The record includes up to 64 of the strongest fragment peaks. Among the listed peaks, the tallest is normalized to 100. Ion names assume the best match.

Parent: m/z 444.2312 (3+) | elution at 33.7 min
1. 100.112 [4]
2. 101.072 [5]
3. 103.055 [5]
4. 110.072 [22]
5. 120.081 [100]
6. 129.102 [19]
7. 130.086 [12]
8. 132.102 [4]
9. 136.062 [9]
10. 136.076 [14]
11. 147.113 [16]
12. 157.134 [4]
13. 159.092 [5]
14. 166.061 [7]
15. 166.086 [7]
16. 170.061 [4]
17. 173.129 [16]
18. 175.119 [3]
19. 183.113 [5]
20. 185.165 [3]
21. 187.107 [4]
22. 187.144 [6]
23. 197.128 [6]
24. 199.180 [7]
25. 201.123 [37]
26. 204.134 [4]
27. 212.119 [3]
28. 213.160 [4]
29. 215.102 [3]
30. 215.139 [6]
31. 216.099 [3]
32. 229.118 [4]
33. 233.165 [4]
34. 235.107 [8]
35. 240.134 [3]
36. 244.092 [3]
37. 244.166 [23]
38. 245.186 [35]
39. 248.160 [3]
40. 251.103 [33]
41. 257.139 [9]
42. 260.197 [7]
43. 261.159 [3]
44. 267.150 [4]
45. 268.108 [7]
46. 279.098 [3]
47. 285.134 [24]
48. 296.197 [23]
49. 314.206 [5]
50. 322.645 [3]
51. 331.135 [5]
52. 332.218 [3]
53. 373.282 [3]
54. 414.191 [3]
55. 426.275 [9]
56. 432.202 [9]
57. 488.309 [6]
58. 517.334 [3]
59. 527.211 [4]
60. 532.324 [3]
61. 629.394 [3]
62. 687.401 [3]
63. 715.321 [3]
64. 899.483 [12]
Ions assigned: 147.11: y1 +K, 260.20: y2 +L, 373.28: y3 +L, 187.14: y3++, 488.31: y4 +D, 687.40: y6 +AQ, 899.48: y8 +PD, 432.20: b3 +FFH, 322.65: b5++ +PD, 715.32: b6 +A, 129.10: y1-H2O, 130.09: y1-NH3, 414.19: b3-H2O, 267.15: a2, 527.21: int PDAQD, 101.07: imm. Q, 110.07: imm. H, 120.08: imm. F
What it could be:
1. FFHPDAQDLLK, probable
Molecular formula: C63H91N15O17
Monoisotopic mass: 1329.6717 Da
Precursor error: +0.0 ppm
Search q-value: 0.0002
Protein: cAMP-dependent protein kinase type 3 (TPK3, P05986)
Position in protein: 305-315
Taxon: Saccharomyces cerevisiae
Measured neutral mass: 1329.672 Da

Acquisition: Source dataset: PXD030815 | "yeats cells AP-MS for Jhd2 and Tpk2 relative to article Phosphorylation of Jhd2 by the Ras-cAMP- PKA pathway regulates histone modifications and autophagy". Sample source (organism): Saccharomyces cerevisiae. Experimental condition: material: affinity-purified protein complexes from cell lysate; medium: YPD rich medium; time: grown to OD600 1.0; extract: anti-FLAG or IgG bead affinity purification, on-bead trypsin digest. Peptides were produced with trypsin as the protease. Data were collected with HCD fragmentation on Q Exactive HF.